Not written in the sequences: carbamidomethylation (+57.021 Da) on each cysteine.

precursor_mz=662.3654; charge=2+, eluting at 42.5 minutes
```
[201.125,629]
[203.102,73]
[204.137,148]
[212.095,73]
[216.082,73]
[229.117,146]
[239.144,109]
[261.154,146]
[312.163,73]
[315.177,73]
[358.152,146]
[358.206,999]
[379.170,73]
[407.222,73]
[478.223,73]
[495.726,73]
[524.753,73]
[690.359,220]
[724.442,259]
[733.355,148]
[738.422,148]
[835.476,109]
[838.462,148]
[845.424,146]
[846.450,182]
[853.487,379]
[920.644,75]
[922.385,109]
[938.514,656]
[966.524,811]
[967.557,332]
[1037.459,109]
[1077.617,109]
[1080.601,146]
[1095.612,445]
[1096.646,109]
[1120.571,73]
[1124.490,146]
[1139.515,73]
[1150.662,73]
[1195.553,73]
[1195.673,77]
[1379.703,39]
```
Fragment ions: 201.125 is a2, 204.137 is y2, 229.117 is b2, 261.154 is y3, 358.206 is y4, 724.442 is y7, 835.476 is y8-H2O, 853.487 is y8, 966.524 is b8, 1077.617 is y10-H2O, 1095.612 is y10
Best candidate: DLEIERPIPGGK, secure
Molecular formula: C58H98N16O19
Matched intensity: 51%
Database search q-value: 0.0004
Measured neutral mass: 1322.716 Da
Residues whose order the peaks leave open: D1-L2, E3-I4, R6-I8, G11-K12

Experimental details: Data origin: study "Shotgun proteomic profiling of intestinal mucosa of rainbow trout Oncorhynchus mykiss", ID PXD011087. Sampled organism(s): Oncorhynchus mykiss. Sample conditions: material: posterior intestinal mucosa; treatment: Yersinia ruckeri biotype 2 (A7959-11) bath exposure; time: 3 days post exposure; extract: FASP tryptic digest. The protein sample was treated with trypsin for digestion. The instrument used was TripleTOF 5600.